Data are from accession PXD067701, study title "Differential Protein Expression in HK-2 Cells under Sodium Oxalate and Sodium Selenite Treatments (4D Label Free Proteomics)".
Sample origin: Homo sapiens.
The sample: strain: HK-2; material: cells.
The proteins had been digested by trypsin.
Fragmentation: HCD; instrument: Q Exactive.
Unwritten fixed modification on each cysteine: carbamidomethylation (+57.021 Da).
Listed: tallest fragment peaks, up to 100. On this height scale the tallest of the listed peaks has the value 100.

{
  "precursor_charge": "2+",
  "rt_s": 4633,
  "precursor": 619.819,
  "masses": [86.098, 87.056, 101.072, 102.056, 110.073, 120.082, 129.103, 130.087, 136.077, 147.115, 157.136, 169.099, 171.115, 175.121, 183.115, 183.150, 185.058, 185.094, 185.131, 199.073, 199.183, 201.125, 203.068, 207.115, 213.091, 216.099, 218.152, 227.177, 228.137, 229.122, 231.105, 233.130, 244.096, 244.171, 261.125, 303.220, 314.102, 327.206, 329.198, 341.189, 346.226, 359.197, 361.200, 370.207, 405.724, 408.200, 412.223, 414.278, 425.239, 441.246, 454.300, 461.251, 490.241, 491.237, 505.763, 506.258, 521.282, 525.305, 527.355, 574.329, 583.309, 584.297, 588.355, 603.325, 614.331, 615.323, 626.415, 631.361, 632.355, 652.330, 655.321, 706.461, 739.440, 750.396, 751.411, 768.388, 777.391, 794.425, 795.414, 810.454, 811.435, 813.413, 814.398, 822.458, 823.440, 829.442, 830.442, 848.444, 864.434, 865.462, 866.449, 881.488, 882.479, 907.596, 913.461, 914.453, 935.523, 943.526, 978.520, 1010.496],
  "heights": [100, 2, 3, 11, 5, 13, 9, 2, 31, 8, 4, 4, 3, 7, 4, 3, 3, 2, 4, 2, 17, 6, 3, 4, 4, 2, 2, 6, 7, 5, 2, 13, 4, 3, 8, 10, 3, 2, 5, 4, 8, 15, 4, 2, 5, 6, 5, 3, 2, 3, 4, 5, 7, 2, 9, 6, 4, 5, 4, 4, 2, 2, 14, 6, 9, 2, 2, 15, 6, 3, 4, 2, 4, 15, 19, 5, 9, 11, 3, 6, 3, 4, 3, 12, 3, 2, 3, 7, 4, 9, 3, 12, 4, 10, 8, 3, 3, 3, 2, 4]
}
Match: LDPYFIMPDK
ID confidence: 98%
Elemental formula: C59H87N11O16S | Share of listed intensity explained: 37% | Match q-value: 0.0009 | Source protein: DNA replication licensing factor MCM5 (MCM5, P33992) | Neutral mass: 1237.623 Da | Cleavage: one end was not made by the enzyme | Stretches of unproven order: L1-D2, P8-D9
Peaks accounted for:
86.098 → immonium L/I
120.082 → immonium F
129.103 → y1-H2O
130.087 → y1-NH3
136.077 → immonium Y
147.115 → y1
201.125 → a2
229.122 → b2
341.189 → y3-H2O
359.197 → y3
408.200 → int(PYF)
490.241 → y4
505.763 → y8^2+
521.282 → int(PYFI)
603.325 → y5
750.396 → y6
913.461 → y7